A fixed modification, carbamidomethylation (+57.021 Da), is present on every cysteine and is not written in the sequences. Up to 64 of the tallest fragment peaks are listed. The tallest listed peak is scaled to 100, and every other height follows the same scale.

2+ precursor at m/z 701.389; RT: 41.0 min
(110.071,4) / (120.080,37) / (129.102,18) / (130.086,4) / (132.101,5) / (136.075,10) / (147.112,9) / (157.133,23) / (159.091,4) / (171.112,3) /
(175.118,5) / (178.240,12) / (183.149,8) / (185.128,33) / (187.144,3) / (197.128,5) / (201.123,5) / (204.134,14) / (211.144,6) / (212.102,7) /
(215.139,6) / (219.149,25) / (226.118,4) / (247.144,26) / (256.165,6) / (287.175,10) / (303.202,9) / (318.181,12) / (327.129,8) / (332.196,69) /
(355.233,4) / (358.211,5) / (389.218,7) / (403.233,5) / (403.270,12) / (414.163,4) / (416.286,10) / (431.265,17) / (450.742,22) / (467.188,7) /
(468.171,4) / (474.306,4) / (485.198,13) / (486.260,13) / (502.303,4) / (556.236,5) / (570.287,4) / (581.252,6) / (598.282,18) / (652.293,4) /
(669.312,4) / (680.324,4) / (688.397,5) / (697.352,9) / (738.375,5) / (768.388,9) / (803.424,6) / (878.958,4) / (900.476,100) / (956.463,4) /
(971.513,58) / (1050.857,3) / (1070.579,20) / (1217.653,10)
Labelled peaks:
120.080,imm F
129.102,y1-H2O
130.086,y1-NH3
147.112,y1
157.133,a2
171.112,VA internal
185.128,b2
204.134,y2
219.149,FV-CO internal
247.144,FV internal
303.202,y3
318.181,FVA internal
327.129,PDN internal
332.196,b3
403.270,a4
414.163,PDNS internal
416.286,y4
431.265,b4
450.742,y9++
474.306,a5
485.198,PDNSA internal
486.260,y10++
502.303,b5
598.282,PDNSAI internal
688.397,y7
803.424,y8
900.476,y9
971.513,y10
1070.579,y11
1217.653,y12
Peptide call: AIFVAPDNSAIVGK (confidence 99%)
Mods: none | Elemental formula: C64H104N16O19 | Monoisotopic mass: 1400.7664 Da | Intensity explained: 76% | Bond coverage: 10 of 13 | Precursor neutral mass: 1400.763 Da | Specificity: one end was not made by the enzyme

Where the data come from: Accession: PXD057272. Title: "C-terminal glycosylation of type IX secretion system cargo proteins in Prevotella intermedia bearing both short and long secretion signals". The specimen is from Prevotella intermedia ATCC 25611 = DSM 20706. Sample details: strain: ATCC 25611; medium: brain-heart infusion and tryptic soy broth with hemin, vitamin K and cysteine; time: 24 h growth. Digest: trypsin. Acquired on Orbitrap Fusion Lumos with HCD.